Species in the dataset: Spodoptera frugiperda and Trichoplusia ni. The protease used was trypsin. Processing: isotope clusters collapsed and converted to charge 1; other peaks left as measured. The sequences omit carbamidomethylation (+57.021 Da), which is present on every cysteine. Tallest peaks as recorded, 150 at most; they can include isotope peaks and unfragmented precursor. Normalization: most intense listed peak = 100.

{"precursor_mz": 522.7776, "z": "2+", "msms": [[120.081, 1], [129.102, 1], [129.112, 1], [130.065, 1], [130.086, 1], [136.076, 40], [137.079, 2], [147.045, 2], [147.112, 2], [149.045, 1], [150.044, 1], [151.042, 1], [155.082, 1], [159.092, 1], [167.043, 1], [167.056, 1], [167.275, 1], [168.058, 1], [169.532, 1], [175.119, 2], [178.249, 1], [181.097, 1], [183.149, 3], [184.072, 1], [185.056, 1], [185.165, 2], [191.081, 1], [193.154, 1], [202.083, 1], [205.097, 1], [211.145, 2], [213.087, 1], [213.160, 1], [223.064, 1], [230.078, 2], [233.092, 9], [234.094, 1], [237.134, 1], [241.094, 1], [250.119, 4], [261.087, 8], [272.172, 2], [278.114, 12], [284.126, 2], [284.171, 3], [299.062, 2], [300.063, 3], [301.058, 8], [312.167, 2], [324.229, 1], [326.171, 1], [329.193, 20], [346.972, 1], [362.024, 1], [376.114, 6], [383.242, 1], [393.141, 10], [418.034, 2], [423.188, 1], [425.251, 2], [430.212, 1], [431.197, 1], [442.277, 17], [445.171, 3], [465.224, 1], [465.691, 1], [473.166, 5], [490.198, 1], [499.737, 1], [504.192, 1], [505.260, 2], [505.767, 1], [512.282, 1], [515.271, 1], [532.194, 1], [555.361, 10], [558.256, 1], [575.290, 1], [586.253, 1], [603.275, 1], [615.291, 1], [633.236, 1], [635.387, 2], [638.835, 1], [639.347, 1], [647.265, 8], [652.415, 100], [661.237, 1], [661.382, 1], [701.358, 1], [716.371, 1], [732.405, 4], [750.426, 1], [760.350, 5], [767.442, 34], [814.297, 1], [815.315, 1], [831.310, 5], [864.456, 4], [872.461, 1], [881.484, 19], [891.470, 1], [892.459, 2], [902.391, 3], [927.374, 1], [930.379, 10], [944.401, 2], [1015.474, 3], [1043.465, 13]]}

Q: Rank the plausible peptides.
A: YNDPILGPR [confident, 99%]

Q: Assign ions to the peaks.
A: immonium R (129.112) | immonium Y (136.076) | immonium Y isotope (137.079) | int GP (155.082) | y1 (175.119) | int PI-CO (183.149) | int ND-CO (202.083) | int PI (211.145) | int DP (213.087) | int ND (230.078) | a2 (250.119) | b2-NH3 (261.087) | y2 (272.172) | b2 (278.114) | y3-NH3 (312.167) | int PIL (324.229) | int DPI (326.171) | y3 (329.193) | b3-NH3 (376.114) | b3 (393.141) | y4-NH3 (425.251) | y4 (442.277) | b4-NH3 (473.166) | b4 (490.198) | y5 (555.361) | b5-NH3 (586.253) | b5 (603.275) | y6-NH3 (635.387) | y6 (652.415) | y7 (767.442) | y8-NH3 (864.456) | y8 (881.484)

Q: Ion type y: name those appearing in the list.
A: y1, y2, y3, y4, y5, y6, y7 and y8.

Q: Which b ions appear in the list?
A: b2, b3, b4 and b5.